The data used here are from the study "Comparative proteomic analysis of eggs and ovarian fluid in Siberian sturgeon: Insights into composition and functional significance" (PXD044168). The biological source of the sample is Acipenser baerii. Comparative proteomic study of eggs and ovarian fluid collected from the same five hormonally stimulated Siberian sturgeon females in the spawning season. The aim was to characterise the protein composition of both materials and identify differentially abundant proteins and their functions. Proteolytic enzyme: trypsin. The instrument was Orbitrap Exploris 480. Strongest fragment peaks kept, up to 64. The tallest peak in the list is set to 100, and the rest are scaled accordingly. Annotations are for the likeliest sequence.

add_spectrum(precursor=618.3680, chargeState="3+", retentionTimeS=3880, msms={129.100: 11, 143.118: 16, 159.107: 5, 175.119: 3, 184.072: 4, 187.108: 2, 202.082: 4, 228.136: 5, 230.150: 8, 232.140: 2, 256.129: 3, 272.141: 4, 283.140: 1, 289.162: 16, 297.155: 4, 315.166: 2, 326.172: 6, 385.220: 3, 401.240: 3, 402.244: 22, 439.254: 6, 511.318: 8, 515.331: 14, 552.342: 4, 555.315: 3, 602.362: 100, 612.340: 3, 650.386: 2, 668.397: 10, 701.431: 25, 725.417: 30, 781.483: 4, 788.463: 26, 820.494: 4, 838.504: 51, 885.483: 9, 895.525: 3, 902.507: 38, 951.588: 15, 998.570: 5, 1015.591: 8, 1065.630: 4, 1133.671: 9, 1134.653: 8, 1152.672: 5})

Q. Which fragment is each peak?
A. y1 +R 175.12, y2 +G 232.14, y3 +G 289.16, y4 +I 402.24, y5 +L 515.33, y6 +S 602.36, y7 +V 701.43, y8 +S 788.46, y9 +N 902.51, y10 +L 1015.59, b6 612.34, b7 +L 725.42, b8 +L 838.50, b9 +L 951.59, b10 +N 1065.63, b11 +S 1152.67, y4-NH3 385.22, y9-NH3 885.48, y10-NH3 998.57, b8-H2O 820.49, b11-H2O 1134.65, a2 143.12, NS-H2O internal 184.07, SV internal 187.11, NS internal 202.08, LN internal 228.14, TK internal 230.15, LNS-H2O internal 297.16, LNS internal 315.17, PDL internal 326.17, PDLL internal 439.25, PDLLL internal 552.34

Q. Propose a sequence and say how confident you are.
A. {"AVTKPDLLLNSVSLIGGR": "very high"}

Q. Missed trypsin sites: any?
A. None.